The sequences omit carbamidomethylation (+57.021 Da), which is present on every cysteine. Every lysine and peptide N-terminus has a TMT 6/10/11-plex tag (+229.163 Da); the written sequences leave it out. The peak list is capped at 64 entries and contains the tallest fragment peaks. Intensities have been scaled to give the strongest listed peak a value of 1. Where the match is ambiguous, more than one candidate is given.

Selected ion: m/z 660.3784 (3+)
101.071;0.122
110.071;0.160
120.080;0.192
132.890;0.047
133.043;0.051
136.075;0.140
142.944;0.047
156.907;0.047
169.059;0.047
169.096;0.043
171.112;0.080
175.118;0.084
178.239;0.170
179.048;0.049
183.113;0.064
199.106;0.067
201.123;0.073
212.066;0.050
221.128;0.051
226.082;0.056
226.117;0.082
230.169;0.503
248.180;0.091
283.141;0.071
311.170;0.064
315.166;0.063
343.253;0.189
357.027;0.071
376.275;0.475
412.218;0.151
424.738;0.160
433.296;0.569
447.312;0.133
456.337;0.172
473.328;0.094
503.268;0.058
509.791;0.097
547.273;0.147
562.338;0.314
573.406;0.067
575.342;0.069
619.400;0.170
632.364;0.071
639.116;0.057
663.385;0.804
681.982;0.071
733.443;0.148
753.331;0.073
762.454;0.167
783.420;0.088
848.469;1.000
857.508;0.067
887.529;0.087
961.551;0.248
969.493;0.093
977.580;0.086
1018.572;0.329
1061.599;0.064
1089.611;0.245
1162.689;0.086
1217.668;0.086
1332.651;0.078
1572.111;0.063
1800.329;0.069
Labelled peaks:
101.071 imm Q
136.075 imm Y
171.112 int LG
183.113 int VT-H2O
201.123 int VT
230.169 tag ion
343.253 b1
376.275 y1
433.296 y2
456.337 b2
509.791 y8++
562.338 y3
619.400 b3
663.385 y4
733.443 b4
762.454 y5
848.469 b5
961.551 b6
1018.572 b7
1089.611 b8
1217.668 b9
Peptide candidates: {"ILYNDLGAQVTEGK": 0.99}
Modifications: only the fixed ones | Chemical formula: C83[13C]8H149N19[15N]2O27 | Calculated mass: 1978.1141 Da | Protein: Utrophin (UTRN, A0ABI7X2K6) | Position in protein: 1526-1539 | Precursor neutral mass: 1978.113 Da | Order taken from the database: none

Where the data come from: The origin of the sample is Felis catus. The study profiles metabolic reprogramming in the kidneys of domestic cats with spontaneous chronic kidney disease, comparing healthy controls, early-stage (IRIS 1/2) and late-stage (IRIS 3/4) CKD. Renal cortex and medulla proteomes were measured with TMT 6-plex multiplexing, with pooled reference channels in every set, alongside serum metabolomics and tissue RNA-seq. Digestion was done with trypsin. Mass spectrometer: Orbitrap Fusion Lumos.